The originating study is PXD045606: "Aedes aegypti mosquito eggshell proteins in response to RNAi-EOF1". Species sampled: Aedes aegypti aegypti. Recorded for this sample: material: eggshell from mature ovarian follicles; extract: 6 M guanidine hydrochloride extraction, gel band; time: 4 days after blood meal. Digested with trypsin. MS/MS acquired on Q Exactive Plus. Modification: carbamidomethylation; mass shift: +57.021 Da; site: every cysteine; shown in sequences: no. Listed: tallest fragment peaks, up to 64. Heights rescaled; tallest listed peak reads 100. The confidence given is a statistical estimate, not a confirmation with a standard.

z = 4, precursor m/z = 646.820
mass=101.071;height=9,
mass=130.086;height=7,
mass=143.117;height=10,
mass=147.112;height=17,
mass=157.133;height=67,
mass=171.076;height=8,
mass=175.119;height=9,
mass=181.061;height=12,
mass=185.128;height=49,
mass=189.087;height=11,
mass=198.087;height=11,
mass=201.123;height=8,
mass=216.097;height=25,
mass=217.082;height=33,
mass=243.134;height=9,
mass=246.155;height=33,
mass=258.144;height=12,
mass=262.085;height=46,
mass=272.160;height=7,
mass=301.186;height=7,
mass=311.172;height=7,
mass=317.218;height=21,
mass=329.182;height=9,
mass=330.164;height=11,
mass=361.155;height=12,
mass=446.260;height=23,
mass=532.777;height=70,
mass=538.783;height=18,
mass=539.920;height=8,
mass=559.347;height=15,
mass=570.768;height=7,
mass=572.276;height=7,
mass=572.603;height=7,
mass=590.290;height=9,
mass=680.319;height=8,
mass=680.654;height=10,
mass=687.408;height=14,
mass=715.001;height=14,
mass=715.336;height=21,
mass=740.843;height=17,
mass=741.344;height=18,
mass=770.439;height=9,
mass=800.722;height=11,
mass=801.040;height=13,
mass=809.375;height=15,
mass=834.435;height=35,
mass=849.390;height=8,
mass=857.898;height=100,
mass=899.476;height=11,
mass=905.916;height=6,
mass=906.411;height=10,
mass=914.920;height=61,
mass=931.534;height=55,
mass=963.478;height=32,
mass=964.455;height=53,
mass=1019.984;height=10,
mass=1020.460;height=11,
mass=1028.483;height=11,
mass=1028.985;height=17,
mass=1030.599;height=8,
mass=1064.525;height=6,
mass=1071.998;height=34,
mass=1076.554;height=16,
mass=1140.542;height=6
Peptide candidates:
1) LASGLSQVNPHWDDERLYQEAR (confidence 99%)
Mods: none | Chemical formula: C112H170N34O37 | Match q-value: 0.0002 | Neutral mass: 2583.251 Da | Stretches of unproven order: L1-A2, W12-D13, E15-E20
Marked peaks: 101.071 = imm(Q), 157.133 = a2, 175.119 = y1, 185.128 = b2, 198.087 = int SQ-H2O, 201.123 = int LS, 216.097 = int SQ, 246.155 = y2, 258.144 = int SGL, 272.160 = b3, 301.186 = a4, 311.172 = b4-H2O, 329.182 = b4, 532.777 = y8(2+), 539.920 = y12(3+), 590.290 = y9(2+), 715.001 = y17(3+), 715.336 = y17(3+) iso1, 740.843 = y11(2+), 741.344 = y11(2+) iso1, 800.722 = y20(3+), 809.375 = y12(2+), 849.390 = y13-NH3(2+), 857.898 = y13(2+), 905.916 = y14-H2O(2+), 906.411 = y14-NH3(2+), 914.920 = y14(2+), 964.455 = y15(2+), 1028.483 = y16(2+), 1028.985 = y16(2+) iso1, 1071.998 = y17(2+)